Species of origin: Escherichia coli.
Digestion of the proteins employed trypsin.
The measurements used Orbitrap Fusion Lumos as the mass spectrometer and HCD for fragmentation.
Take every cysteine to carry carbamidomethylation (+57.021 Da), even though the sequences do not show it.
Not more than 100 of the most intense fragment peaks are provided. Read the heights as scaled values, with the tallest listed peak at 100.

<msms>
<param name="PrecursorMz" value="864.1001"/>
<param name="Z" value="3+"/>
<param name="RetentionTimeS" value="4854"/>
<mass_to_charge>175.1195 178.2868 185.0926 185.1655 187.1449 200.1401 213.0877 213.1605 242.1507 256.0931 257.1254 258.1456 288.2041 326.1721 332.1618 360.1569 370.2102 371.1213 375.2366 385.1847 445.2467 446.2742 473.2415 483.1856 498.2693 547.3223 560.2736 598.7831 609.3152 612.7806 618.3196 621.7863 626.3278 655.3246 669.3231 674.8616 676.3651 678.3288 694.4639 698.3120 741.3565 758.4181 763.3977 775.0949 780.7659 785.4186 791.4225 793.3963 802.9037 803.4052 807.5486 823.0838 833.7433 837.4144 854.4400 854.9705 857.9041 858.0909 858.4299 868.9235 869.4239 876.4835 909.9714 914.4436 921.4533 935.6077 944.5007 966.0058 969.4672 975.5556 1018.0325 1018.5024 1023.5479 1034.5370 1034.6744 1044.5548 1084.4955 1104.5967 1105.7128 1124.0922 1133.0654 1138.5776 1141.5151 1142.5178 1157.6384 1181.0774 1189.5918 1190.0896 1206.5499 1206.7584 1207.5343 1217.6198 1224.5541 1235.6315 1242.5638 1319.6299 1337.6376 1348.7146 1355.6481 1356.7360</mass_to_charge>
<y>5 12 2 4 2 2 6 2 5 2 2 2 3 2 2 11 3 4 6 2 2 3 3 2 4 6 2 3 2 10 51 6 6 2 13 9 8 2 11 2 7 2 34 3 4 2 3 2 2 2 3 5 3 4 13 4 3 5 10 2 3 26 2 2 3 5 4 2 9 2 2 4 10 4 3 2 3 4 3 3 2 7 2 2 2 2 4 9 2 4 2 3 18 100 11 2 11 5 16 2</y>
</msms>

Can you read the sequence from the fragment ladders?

Converting the precursor at m/z 864.1001 (3+) to neutral mass gives 2589.278 Da.

y fragments, read from the C-terminus, starting with one water and one proton (19.018):
y1 175.1195: +156.1017 = R
y2 288.2041: +113.0846 = L/I
y3 375.2366: +87.0325 = S
y4 446.2742: +71.0376 = A
y5 547.3223: +101.0481 = T
y6 676.3651: +129.0428 = E
y7 763.3977: +87.0326 = S
y8 876.4835: +113.0858 = L/I
y9 1023.5479: +147.0644 = F
y10 1138.5776: +115.0297 = D
y11 1235.6315: +97.0539 = P
y12 1348.7146: +113.0831 = L/I
Step from the final y ion to the whole peptide (MH+): 1241.57 = an unread stretch

b-ion series, N-terminus onward, starting at 1.007 (a proton):
b2 242.1507: +241.1434 = perhaps L/I + Q (order unknown)
b3 370.2102: +128.0595 = Q
b4 498.2693: +128.0591 = Q
b5 626.3278: +128.0585 = Q
b6 741.3565: +115.0287 = D
b7 854.4400: +113.0835 = L/I
b8 969.4672: +115.0272 = D
b9 1084.4955: +115.0283 = tentatively D
b10 1141.5151: +57.0196 = G
b11 1242.5638: +101.0487 = T
b12 1355.6481: +113.0843 = L/I

Combined: [241.1434]QQQDLD[115.0283]GTLPDFLSETASLR. These steps give only the mass of each gap. L stands for leucine or isoleucine, which have the same mass.

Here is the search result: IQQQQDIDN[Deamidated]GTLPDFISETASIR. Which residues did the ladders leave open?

IQ weighs 241.143, for the gap of 241.1434.
N[Deamidated] weighs 115.027, for the gap of 115.0283.
Calculated mass 2589.256 Da; observed 2589.278 Da.

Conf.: very high, 99%
Annotation:
m/z 175.1195: y1
m/z 288.2041: y2
m/z 375.2366: y3
m/z 446.2742: y4
m/z 547.3223: y5
m/z 676.3651: y6
m/z 763.3977: y7
m/z 876.4835: y8
m/z 1023.5479: y9
m/z 1138.5776: y10
m/z 1235.6315: y11
m/z 618.3196: y11(2+)
m/z 1348.7146: y12
m/z 674.8616: y12(2+)
m/z 868.9235: y16(2+)
m/z 242.1507: b2
m/z 370.2102: b3
m/z 498.2693: b4
m/z 626.3278: b5
m/z 741.3565: b6
m/z 854.4400: b7
m/z 969.4672: b8
m/z 1084.4955: b9
m/z 1141.5151: b10
m/z 1242.5638: b11
m/z 1355.6481: b12
m/z 1217.6198: y11-H2O
m/z 609.3152: y11-H2O(2+)
m/z 802.9037: y15-NH3(2+)
m/z 837.4144: b7-NH3
m/z 1224.5541: b11-H2O
m/z 1337.6376: b12-H2O
m/z 858.0909: precursor-H2O(3+)
m/z 185.0926: internal PD-CO
m/z 213.0877: internal PD
m/z 257.1254: internal QQ
m/z 326.1721: internal LPD
m/z 360.1569: internal PDF
m/z 385.1847: internal QQQ
m/z 473.2415: internal LPDF
m/z 560.2736: internal PDFIS
m/z 803.4052: y15-NH3(2+) isotope
m/z 858.4299: precursor-H2O(3+) isotope
m/z 869.4239: y16(2+) isotope
m/z 1142.5178: b10 isotope